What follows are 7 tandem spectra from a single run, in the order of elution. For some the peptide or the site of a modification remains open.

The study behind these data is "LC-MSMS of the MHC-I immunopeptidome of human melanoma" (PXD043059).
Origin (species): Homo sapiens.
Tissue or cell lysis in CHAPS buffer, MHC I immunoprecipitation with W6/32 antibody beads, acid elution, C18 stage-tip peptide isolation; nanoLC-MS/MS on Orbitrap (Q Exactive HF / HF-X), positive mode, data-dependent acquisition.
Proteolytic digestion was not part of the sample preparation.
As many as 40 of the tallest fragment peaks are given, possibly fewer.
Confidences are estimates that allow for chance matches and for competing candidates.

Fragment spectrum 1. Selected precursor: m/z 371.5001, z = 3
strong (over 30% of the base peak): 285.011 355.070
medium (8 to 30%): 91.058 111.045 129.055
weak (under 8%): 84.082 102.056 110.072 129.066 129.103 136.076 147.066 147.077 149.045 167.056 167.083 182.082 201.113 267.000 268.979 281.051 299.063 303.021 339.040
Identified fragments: 84.08 is immonium K-NH3, 136.08 is immonium Y, 147.08 is a2, 110.07 is immonium H, 182.08 is y1
Shortlist: {"SSDTSHTSKY": "tentative"}

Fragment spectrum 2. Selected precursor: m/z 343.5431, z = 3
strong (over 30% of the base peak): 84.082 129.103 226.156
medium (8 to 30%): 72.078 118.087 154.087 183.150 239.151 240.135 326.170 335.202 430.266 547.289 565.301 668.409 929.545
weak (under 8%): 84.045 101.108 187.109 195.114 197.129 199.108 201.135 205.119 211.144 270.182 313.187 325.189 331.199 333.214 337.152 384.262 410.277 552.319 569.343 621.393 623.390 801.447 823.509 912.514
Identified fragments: 84.08 is immonium K-NH3, 668.41 is y6-H2O, 430.27 is y4, 326.17 is b3-NH3, 118.09 is y1, 335.20 is y6-NH3++, 205.12 is y2, 313.19 is int. PKS, 325.19 is b3-H2O, 211.14 is b2-NH3, 333.21 is y3, 101.11 is a1, 187.11 is y2-H2O, 84.05 is immonium Q-NH3, 801.45 is y7
Shortlist: {"KVDQKPKSV": "confident"}
Order not fixed by the main ion series: K1-V2, D3-K5

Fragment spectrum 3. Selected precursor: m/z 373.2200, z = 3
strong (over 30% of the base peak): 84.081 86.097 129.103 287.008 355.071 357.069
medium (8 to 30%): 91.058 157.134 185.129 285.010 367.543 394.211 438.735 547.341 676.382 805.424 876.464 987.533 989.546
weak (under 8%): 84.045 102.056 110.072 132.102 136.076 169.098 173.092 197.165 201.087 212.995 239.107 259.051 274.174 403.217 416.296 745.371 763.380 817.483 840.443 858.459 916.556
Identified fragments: 84.08 is immonium K-NH3, 86.10 is immonium L/I, 805.42 is y6, 876.46 is y7, 438.74 is y7++, 676.38 is y5, 989.55 is y8, 547.34 is y4, 367.54 is parent-NH3+++, 394.21 is y6-H2O++, 858.46 is b7, 102.06 is immonium E, 274.17 is y4++, 84.05 is immonium E-H2O, 132.10 is y1, 840.44 is b7-H2O, 403.22 is y6++, 416.30 is y3
Shortlist: {"KLAEEMRKL": "confident"}
Order not fixed by the main ion series: none

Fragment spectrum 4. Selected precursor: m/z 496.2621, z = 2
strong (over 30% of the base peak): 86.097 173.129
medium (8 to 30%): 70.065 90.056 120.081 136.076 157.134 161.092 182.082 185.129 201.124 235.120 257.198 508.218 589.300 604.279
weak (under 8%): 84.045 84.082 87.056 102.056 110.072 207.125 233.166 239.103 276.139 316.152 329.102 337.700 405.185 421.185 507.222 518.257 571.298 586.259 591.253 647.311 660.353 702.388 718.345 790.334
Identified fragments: 86.10 is immonium L/I, 157.13 is a2, 161.09 is y2, 90.06 is y1, 589.30 is b5, 185.13 is b2, 84.08 is immonium K-NH3, 102.06 is immonium E, 702.39 is b6, 84.05 is immonium E-H2O, 571.30 is b5-H2O, 405.19 is int. M[Oxidation]KE, 660.35 is y6
Shortlist: {"ALM[Oxidation]KEIEAA": "confident"}
Order not fixed by the main ion series: A1-L2, K4-E5

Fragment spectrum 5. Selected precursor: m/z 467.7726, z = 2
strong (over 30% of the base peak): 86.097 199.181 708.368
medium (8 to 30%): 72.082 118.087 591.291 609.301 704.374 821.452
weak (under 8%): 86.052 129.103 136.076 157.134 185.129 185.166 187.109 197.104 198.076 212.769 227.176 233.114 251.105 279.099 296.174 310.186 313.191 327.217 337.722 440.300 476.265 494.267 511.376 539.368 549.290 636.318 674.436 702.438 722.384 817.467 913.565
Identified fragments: 86.10 is immonium L/I, 708.37 is y6, 199.18 is a2, 72.08 is immonium V, 821.45 is y7, 118.09 is y1, 233.11 is y2, 227.18 is b2, 440.30 is b4, 674.44 is a6, 539.37 is b5, 136.08 is immonium Y, 702.44 is b6, 817.47 is b7, 511.38 is a5, 476.27 is int. GRVY, 279.10 is int. YD, 327.22 is int. LGR, 251.11 is int. YD-CO
Shortlist: {"LLGRVYDV": "confident"}
Order not fixed by the main ion series: G3-R4

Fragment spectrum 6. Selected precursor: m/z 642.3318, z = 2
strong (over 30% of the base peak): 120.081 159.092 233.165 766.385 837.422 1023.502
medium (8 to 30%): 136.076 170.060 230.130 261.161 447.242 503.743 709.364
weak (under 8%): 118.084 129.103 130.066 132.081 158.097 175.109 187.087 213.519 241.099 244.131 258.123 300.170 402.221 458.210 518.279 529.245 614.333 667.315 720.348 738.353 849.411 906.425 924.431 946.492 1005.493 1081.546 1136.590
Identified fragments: 837.42 is y9, 1023.50 is y10, 766.39 is y8, 159.09 is immonium W, 233.17 is a2, 120.08 is immonium F, 261.16 is b2, 503.74 is y10-NH3++, 709.36 is y7, 136.08 is immonium Y, 230.13 is int. WA-CO, 447.24 is b3, 175.11 is y2, 518.28 is b4, 258.12 is int. WA, 946.49 is b9, 1136.59 is y11, 118.08 is y1, 1005.49 is y10-H2O, 300.17 is int. LW
Shortlist: {"FLWAGGRASYGV": "confident"}
Order not fixed by the main ion series: G6-S9

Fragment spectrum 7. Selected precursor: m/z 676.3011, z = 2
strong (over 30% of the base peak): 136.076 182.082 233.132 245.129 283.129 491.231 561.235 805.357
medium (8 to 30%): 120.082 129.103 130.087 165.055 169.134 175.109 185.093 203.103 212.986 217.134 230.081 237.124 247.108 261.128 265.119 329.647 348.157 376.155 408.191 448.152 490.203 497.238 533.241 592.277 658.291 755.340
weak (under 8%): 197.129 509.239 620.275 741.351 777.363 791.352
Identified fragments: 136.08 is immonium Y, 283.13 is y2, 182.08 is y1, 233.13 is a2, 561.24 is b6, 805.36 is b8, 245.13 is int. PF, 203.10 is int. TT, 497.24 is b6-CH4SO, 120.08 is immonium F, 348.16 is a3, 265.12 is y2-H2O, 408.19 is int. PFY, 261.13 is b2, 217.13 is int. PF-CO, 175.11 is int. TT-CO, 533.24 is a6, 185.09 is int. TT-H2O, 658.29 is b7, 376.16 is b3, 490.20 is b5, 197.13 is b2-CH4SO, 777.36 is a8, 509.24 is int. PFYT
Shortlist: {"M[Oxidation]LDGGAPFYTTY": "confident"}
Order not fixed by the main ion series: M1-L2, Y9-T10